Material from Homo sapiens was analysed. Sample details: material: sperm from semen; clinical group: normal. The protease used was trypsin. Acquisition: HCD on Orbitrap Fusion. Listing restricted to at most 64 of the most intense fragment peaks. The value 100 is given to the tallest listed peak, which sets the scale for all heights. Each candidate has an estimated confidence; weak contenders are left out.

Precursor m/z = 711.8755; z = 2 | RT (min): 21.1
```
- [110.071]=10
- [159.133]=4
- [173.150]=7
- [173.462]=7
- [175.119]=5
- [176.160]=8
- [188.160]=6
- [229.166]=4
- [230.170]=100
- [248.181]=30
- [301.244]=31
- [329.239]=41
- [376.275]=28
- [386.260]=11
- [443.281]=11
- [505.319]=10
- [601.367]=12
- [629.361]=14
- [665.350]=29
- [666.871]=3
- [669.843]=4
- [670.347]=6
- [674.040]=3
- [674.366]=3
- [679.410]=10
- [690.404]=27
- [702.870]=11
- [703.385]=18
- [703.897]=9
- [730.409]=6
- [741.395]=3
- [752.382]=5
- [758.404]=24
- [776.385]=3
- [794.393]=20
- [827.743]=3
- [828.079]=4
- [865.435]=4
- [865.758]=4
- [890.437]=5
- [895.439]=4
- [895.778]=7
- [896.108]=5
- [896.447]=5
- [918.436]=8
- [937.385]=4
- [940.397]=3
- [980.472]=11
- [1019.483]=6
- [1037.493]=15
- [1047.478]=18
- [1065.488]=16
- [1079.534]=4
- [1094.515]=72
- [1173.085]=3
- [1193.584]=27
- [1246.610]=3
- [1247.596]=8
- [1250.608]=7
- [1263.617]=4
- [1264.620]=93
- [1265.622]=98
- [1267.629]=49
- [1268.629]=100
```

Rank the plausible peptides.
#1 (+229.16)-VGGWEC(+57.02)EK(+229.16) [near certain]

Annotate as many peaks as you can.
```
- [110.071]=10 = unknown
- [159.133]=4 = unknown
- [173.150]=7 = unknown
- [173.462]=7 = unknown
- [175.119]=5 = unknown
- [176.160]=8 = unknown
- [188.160]=6 = unknown
- [229.166]=4 = unknown
- [230.170]=100 = tag ion
- [248.181]=30 = unknown
- [301.244]=31 = a1
- [329.239]=41 = b1
- [376.275]=28 = y1
- [386.260]=11 = b2
- [443.281]=11 = b3
- [505.319]=10 = y2
- [601.367]=12 = a4
- [629.361]=14 = b4
- [665.350]=29 = y3
- [666.871]=3 = unknown
- [669.843]=4 = unknown
- [670.347]=6 = unknown
- [674.040]=3 = unknown
- [674.366]=3 = unknown
- [679.410]=10 = unknown
- [690.404]=27 = unknown
- [702.870]=11 = parent-H2O++
- [703.385]=18 = unknown
- [703.897]=9 = unknown
- [730.409]=6 = a5
- [741.395]=3 = unknown
- [752.382]=5 = unknown
- [758.404]=24 = b5
- [776.385]=3 = y4-H2O
- [794.393]=20 = y4
- [827.743]=3 = unknown
- [828.079]=4 = unknown
- [865.435]=4 = unknown
- [865.758]=4 = unknown
- [890.437]=5 = a6
- [895.439]=4 = unknown
- [895.778]=7 = unknown
- [896.108]=5 = unknown
- [896.447]=5 = unknown
- [918.436]=8 = b6
- [937.385]=4 = unknown
- [940.397]=3 = unknown
- [980.472]=11 = y5
- [1019.483]=6 = y6-H2O
- [1037.493]=15 = y6
- [1047.478]=18 = b7
- [1065.488]=16 = unknown
- [1079.534]=4 = unknown
- [1094.515]=72 = y7
- [1173.085]=3 = unknown
- [1193.584]=27 = unknown
- [1246.610]=3 = unknown
- [1247.596]=8 = unknown
- [1250.608]=7 = unknown
- [1263.617]=4 = unknown
- [1264.620]=93 = unknown
- [1265.622]=98 = unknown
- [1267.629]=49 = unknown
- [1268.629]=100 = unknown
```

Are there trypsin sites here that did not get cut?
Zero missed sites.

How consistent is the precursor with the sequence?
A theoretical m/z of 711.8762 puts the error at -1.0 ppm.

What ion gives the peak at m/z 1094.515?
At m/z 1094.515: y7, corresponding to the last 7 residues (GGWECEK), charge 1+.